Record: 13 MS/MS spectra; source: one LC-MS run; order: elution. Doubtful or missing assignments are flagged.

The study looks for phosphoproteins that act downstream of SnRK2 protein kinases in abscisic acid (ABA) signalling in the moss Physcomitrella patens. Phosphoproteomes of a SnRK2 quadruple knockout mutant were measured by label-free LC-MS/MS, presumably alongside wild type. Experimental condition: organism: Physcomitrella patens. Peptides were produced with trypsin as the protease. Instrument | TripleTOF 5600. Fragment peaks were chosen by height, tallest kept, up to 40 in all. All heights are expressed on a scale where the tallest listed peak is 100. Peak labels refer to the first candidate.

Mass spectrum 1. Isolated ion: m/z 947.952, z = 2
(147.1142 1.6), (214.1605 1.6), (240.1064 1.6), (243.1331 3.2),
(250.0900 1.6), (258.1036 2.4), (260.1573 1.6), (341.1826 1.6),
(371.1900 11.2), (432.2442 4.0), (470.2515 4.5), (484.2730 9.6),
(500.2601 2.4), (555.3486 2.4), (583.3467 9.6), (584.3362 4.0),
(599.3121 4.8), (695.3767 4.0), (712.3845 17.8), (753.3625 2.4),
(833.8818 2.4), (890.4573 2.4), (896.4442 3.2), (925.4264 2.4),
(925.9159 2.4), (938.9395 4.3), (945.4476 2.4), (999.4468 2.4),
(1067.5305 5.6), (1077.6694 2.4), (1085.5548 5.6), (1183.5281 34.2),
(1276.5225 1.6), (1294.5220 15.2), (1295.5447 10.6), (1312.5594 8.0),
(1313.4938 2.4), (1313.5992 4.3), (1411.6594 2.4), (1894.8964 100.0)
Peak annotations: 147.1142 -> y1; 432.2442 -> y4; 999.4468 -> y9; 1183.5281 -> y11; 1312.5594 -> y12; 1411.6594 -> y13; 243.1331 -> b2; 371.1900 -> b3; 484.2730 -> b4; 583.3467 -> b5; 712.3845 -> b6; 1085.5548 -> y11-H3PO4; 1295.5447 -> y12-NH3; 555.3486 -> a5; 938.9395 -> precursor-H2O(2+); 1894.8964 -> precursor
Peptide matches:
1) IEQLVEPSPTTST(ph)PTSK (0.45)
2) IEQLVEPSPTTS(ph)TPTSK (0.25)
3) IEQLVEPSPTT(ph)STPTSK (0.15)
4) IEQLVEPSPT(ph)TSTPTSK (0.10)
The site of the modification is ambiguous.

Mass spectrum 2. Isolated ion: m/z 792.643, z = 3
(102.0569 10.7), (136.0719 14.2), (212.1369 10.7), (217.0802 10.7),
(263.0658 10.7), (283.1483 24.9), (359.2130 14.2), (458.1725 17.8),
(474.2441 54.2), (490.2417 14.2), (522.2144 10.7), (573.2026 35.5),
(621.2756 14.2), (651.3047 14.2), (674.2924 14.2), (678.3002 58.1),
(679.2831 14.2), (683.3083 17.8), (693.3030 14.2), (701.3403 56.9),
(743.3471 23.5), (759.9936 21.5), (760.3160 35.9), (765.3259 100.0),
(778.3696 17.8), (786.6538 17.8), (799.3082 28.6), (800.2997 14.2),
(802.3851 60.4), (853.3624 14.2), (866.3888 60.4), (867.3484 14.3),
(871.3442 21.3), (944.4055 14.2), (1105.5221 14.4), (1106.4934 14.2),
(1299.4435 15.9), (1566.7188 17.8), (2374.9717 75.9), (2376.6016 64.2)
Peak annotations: 474.2441 -> y5; 621.2756 -> y6; 678.3002 -> y7; 765.3259 -> y8; 866.3888 -> y9; 490.2417 -> y10(2+); 458.1725 -> b3; 573.2026 -> b4; 799.3082 -> b6; 802.3851 -> y9-CH4SO; 1105.5221 -> y12-H3PO4; 853.3624 -> y18-H3PO4(2+); 283.1483 -> a2; 759.9936 -> precursor-H3PO4(3+); 786.6538 -> precursor-H2O(3+); 217.0802 -> int. DT
Peptide matches:
1) FYM(ox)DPEASDTGS(ph)LTSGM(ox)GGANR (0.55)
2) FYM(ox)DPEAS(ph)DTGSLTSGM(ox)GGANR (0.20)
3) FYM(ox)DPEASDT(ph)GSLTSGM(ox)GGANR (0.10)
The site of the modification is ambiguous.

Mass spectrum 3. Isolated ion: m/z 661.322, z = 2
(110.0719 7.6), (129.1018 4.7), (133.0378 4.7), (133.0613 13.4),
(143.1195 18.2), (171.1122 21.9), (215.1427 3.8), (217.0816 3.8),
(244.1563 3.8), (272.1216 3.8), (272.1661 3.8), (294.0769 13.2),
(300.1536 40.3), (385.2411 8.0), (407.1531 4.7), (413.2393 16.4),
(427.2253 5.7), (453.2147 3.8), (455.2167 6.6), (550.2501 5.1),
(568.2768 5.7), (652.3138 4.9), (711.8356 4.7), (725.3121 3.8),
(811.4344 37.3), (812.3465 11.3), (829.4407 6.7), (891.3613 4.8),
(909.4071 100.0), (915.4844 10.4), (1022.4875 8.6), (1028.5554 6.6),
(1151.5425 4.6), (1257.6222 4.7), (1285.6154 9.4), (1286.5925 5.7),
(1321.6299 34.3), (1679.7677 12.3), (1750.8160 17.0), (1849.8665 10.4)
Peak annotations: 725.3121 -> y6; 812.3465 -> y7; 909.4071 -> y8; 1022.4875 -> y9; 1151.5425 -> y10; 171.1122 -> b2; 300.1536 -> b3; 413.2393 -> b4; 129.1018 -> y1-H2O; 427.2253 -> y4-H3PO4; 811.4344 -> y8-H3PO4; 143.1195 -> a2; 385.2411 -> a4; 652.3138 -> precursor-H2O(2+); 1321.6299 -> precursor; 272.1216 -> int. PSS
Peptide matches:
1) AVEIPSSINS(ph)PK (0.98)
Chemical formula: C54H93N14O22P

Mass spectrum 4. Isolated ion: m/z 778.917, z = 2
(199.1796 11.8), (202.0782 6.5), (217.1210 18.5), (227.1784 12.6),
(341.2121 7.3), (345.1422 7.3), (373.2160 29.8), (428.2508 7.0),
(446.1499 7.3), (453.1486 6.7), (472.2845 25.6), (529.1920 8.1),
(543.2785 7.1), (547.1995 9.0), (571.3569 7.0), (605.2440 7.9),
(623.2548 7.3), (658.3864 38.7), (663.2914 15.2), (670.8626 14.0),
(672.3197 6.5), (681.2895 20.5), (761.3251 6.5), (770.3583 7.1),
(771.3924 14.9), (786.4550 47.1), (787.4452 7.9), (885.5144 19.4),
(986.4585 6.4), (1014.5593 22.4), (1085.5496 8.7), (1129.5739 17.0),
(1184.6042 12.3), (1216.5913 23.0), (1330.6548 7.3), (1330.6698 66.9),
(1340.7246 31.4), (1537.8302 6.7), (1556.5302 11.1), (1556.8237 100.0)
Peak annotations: -
Peptide matches: not identified

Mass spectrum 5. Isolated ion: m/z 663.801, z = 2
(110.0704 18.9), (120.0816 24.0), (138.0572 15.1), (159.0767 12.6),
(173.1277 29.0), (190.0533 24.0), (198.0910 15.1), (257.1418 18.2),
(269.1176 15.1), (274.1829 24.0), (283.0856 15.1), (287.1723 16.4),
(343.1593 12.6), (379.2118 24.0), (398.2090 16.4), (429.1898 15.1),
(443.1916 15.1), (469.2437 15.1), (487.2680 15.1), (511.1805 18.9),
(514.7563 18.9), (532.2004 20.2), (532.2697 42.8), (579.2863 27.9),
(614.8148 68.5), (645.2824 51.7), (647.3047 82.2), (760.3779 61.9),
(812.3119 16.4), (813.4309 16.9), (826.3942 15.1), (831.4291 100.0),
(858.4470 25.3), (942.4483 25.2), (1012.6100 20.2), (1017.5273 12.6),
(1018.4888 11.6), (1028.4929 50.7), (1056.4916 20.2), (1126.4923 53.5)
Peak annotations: 274.1829 -> y2; 532.2697 -> y4; 647.3047 -> y5; 760.3779 -> y6; 831.4291 -> y7; 1126.4923 -> y9; 942.4483 -> y8-NH3; 1028.4929 -> y9-H3PO4; 514.7563 -> y9-H3PO4(2+); 398.2090 -> b4-H3PO4; 469.2437 -> b5-H3PO4; 826.3942 -> b8-H3PO4; 173.1277 -> a2; 614.8148 -> precursor-H3PO4(2+)
Peptide matches:
1) TVS(ph)QALDEEVR (0.95)
Chemical formula: C51H88N15O24P

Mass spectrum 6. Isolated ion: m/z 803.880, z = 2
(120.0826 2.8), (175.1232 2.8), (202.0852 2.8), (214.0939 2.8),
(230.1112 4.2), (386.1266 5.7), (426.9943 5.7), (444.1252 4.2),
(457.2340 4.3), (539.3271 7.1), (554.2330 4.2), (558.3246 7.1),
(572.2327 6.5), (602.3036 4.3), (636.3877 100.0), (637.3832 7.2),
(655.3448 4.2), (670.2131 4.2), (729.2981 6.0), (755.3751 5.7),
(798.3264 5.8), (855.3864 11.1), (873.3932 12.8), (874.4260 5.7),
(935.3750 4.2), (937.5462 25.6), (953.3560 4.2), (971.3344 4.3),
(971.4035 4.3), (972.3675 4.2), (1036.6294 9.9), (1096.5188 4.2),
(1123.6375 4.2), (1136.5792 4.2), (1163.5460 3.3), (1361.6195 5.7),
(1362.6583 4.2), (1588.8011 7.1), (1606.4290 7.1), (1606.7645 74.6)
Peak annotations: 175.1232 -> y1; 539.3271 -> y5; 636.3877 -> y6; 937.5462 -> y9; 1036.6294 -> y10; 1123.6375 -> y11; 202.0852 -> b3; 670.2131 -> b7; 386.1266 -> b5-H3PO4; 572.2327 -> b7-H3PO4; 873.3932 -> b10-H3PO4; 953.3560 -> b10-H2O; 1606.7645 -> precursor
Peptide matches:
1) GGSS(ph)DSVSTIPPGLPR (0.75)
2) GGSSDS(ph)VSTIPPGLPR (0.10)
3) GGS(ph)SDSVSTIPPGLPR (0.05)
The site of the modification is ambiguous.

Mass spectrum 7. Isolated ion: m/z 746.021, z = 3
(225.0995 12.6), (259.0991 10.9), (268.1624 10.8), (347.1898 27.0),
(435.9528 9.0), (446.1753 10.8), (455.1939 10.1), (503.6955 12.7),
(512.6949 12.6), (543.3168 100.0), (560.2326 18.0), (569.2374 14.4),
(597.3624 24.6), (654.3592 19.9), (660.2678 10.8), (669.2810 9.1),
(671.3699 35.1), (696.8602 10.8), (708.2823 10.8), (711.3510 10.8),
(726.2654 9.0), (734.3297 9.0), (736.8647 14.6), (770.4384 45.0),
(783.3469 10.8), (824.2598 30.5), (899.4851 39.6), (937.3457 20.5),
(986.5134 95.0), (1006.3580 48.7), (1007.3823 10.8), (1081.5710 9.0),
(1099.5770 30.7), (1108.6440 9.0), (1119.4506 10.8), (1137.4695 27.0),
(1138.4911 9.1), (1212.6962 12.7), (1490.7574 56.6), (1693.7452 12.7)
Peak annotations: 347.1898 -> y3; 543.3168 -> y5; 671.3699 -> y6; 770.4384 -> y7; 899.4851 -> y8; 986.5134 -> y9; 1212.6962 -> y11; 225.0995 -> b2; 824.2598 -> b8; 937.3457 -> b9; 512.6949 -> b10(2+); 1137.4695 -> b11; 569.2374 -> b11(2+); 669.2810 -> b13(2+); 783.3469 -> b15(2+); 1693.7452 -> b16; 1081.5710 -> y10-H2O; 1006.3580 -> b10-H2O; 1119.4506 -> b11-H2O; 560.2326 -> b11-H2O(2+)
Peptide matches:
1) SHS(ph)SSSGNISLLSEVQPVAEK (0.25)
2) SHSSS(ph)SGNISLLSEVQPVAEK (0.25)
3) SHSS(ph)SSGNISLLSEVQPVAEK (0.25)
4) SHSSSS(ph)GNISLLSEVQPVAEK (0.20)
The site of the modification is ambiguous.

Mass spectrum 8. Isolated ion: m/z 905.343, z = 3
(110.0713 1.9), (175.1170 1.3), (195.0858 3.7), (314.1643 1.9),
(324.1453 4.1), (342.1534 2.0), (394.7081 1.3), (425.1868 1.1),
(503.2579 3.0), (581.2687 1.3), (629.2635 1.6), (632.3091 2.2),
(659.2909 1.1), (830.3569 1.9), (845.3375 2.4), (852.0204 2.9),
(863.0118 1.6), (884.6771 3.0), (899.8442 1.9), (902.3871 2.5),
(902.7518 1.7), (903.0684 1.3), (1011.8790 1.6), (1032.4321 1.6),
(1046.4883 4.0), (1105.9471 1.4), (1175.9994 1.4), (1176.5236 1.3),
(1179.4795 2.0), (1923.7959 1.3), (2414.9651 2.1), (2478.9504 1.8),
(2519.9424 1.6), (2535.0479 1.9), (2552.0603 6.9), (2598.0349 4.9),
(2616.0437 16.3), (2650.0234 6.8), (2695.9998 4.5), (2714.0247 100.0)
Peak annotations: 175.1170 -> y1; 503.2579 -> y5; 632.3091 -> y6; 394.7081 -> y7(2+); 1046.4883 -> y9; 581.2687 -> y10(2+); 2519.9424 -> y24; 195.0858 -> b2; 342.1534 -> b3; 659.2909 -> y12-H3PO4(2+); 1923.7959 -> y20-H3PO4; 2478.9504 -> y25-H3PO4; 324.1453 -> b3-H2O; 314.1643 -> a3; 2714.0247 -> precursor; 110.0713 -> immonium H
Peptide matches:
1) HGFM(ox)GM(ox)GGGSSSSSSS(ph)DEEREGAAER (0.40)
2) HGFM(ox)GM(ox)GGGSSSSSS(ph)SDEEREGAAER (0.35)
The site of the modification is ambiguous.

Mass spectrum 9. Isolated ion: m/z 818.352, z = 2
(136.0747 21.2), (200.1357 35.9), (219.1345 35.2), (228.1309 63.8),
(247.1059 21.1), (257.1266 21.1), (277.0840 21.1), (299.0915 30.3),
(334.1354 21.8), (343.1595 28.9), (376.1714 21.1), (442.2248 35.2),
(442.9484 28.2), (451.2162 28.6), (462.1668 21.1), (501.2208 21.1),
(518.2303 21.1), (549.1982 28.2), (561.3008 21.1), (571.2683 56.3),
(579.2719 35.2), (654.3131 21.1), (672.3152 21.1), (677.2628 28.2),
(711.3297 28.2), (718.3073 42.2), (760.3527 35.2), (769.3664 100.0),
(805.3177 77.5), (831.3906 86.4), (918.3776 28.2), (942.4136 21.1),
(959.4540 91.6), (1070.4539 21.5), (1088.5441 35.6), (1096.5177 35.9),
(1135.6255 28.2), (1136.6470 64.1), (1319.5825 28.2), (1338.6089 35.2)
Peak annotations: 219.1345 -> y2; 549.1982 -> y4; 677.2628 -> y5; 805.3177 -> y6; 228.1309 -> b2; 343.1595 -> b3; 442.2248 -> b4; 571.2683 -> b5; 718.3073 -> b6; 831.3906 -> b7; 959.4540 -> b8; 451.2162 -> y4-H3PO4; 579.2719 -> y5-H3PO4; 1096.5177 -> y9-H3PO4; 654.3131 -> b6-CH4SO; 942.4136 -> b8-NH3; 1319.5825 -> b11-H3PO4; 200.1357 -> a2; 769.3664 -> precursor-H3PO4(2+); 257.1266 -> int. QQ; 277.0840 -> int. EM(ox); 518.2303 -> int. EM(ox)IQ; 136.0747 -> immonium Y
Peptide matches:
1) NLDVEM(ox)IQQS(ph)YTV (0.85)
2) NLDVEM(ox)IQQSY(ph)TV (0.15)
The site of the modification is ambiguous.
Chemical formula: C66H107N16O28PS

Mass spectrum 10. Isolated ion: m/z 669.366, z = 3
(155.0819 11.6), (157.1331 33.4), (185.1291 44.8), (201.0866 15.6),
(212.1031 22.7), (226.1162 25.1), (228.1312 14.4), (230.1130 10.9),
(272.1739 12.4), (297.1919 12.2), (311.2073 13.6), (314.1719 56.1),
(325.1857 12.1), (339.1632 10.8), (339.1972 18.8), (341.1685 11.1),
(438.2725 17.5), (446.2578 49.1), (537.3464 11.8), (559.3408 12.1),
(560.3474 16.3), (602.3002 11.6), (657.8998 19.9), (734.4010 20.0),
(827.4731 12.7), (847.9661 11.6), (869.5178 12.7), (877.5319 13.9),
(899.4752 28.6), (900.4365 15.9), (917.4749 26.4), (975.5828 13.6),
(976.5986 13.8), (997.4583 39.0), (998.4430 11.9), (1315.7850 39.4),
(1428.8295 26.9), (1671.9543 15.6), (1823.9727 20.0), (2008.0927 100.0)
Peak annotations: -
Peptide matches: unidentified

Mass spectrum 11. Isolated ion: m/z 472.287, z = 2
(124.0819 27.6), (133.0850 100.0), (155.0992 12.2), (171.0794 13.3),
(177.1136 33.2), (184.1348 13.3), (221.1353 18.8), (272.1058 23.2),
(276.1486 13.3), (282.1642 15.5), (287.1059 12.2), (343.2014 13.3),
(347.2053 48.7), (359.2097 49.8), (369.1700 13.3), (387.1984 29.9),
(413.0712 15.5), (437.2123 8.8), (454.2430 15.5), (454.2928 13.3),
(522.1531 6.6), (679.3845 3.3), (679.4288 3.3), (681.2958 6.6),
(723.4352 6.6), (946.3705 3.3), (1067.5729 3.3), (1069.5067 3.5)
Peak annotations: -
Peptide matches: unassigned

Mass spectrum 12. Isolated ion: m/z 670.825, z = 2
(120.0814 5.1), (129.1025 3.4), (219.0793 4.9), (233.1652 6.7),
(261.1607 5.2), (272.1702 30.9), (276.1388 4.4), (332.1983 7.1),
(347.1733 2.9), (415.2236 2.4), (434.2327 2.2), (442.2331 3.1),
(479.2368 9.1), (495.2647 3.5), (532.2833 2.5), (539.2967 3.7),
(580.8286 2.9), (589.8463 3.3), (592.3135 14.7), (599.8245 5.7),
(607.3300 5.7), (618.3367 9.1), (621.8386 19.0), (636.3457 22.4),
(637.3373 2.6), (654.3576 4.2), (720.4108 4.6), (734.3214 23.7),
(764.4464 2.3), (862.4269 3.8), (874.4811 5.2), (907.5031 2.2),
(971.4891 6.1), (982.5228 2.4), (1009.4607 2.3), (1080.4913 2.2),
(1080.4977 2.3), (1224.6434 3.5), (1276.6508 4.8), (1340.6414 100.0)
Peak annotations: 272.1702 -> y2; 734.3214 -> y6; 862.4269 -> y7; 1009.4607 -> y8; 1080.4913 -> y9; 261.1607 -> b2; 332.1983 -> b3; 479.2368 -> b4; 607.3300 -> b5; 442.2331 -> y4-H3PO4; 539.2967 -> y5-H3PO4; 636.3457 -> y6-H3PO4; 764.4464 -> y7-H3PO4; 982.5228 -> y9-H3PO4; 971.4891 -> b9-H3PO4; 233.1652 -> a2; 621.8386 -> precursor-H3PO4(2+); 1340.6414 -> precursor; 219.0793 -> int. AM(ox); 276.1388 -> int. M(ox)K; 347.1733 -> int. AM(ox)K; 120.0814 -> immonium F
Peptide matches:
1) FLAM(ox)KPPTS(ph)PR (0.95)
2) FLAM(ox)KPPT(ph)SPR (0.05)
The site of the modification is ambiguous.
Chemical formula: C57H94N15O18PS

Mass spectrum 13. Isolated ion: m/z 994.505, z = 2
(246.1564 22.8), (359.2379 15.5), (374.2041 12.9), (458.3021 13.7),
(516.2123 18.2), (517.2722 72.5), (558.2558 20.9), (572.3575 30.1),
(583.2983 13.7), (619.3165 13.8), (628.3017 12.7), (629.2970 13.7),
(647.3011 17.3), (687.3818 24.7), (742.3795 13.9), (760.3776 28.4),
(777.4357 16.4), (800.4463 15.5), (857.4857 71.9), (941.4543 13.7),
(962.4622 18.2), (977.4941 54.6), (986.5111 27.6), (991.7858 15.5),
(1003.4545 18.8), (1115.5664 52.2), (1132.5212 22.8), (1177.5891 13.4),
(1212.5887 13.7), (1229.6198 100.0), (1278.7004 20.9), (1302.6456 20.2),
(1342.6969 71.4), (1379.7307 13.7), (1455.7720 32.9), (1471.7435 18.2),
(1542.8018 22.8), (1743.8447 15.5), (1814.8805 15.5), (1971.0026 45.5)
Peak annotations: 517.2722 -> y5; 777.4357 -> y7; 977.4941 -> y9; 1379.7307 -> y13; 1542.8018 -> y14; 1471.7435 -> b14
Peptide matches:
1) FAGGLYTTTVEAFIPSTGR (0.55)
Probable co-eluting peptide: ASLDM(ox)ILNEEGLDNVIAR [z=2] - 246.1564 -> y2; 572.3575 -> y5; 687.3818 -> y6; 857.4857 -> y8; 1132.5212 -> b10; 1229.6198 -> y11; 1342.6969 -> y12; 1743.8447 -> b16; 1814.8805 -> b17